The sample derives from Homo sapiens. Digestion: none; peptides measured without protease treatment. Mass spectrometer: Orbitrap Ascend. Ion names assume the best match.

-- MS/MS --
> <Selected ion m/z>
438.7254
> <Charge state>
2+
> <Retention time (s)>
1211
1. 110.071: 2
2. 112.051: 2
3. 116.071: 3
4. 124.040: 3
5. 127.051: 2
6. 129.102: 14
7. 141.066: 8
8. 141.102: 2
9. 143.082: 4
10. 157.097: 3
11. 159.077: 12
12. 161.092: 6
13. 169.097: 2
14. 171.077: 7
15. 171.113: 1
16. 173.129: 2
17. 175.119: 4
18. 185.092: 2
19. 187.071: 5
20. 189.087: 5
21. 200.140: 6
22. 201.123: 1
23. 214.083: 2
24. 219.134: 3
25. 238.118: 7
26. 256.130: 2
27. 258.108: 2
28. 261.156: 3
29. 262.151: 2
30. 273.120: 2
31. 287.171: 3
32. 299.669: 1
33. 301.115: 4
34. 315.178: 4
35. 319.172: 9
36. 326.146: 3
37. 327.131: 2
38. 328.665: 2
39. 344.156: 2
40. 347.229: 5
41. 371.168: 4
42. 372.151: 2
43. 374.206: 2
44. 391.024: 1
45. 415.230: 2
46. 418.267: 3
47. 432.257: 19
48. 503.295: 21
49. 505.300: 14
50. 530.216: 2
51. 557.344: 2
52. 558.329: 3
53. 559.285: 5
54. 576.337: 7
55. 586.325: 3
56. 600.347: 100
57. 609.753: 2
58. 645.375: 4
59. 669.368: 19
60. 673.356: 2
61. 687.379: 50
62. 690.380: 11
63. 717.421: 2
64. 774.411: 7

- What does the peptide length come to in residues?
  Number of residues: 9.

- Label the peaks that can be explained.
  219.134,y(2)
347.229,y(3)
418.267,y(4)
505.300,y(5)
576.337,y(6)
690.380,y(7)
187.071,b(2)
301.115,b(3)
372.151,b(4)
530.216,b(6)
201.123,y(2)-H2O
558.329,y(6)-H2O
673.356,y(7)-NH3
159.077,a(2)
273.120,a(3)
344.156,a(4)

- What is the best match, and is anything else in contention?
  1. GENASAKSL 0.99